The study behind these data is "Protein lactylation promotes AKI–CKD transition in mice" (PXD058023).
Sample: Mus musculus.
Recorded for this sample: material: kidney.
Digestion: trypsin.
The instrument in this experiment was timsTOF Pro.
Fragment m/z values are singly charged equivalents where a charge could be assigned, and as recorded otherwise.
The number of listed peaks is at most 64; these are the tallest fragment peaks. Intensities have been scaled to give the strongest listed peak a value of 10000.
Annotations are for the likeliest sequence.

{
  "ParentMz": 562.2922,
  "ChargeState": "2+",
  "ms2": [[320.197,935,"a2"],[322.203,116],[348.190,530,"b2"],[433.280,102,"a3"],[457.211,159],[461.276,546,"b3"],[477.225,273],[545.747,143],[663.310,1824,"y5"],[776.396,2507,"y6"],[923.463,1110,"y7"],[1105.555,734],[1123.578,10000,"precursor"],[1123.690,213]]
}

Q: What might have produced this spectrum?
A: K[+72.0211]FIWNSEK
Chance of being right: 0.90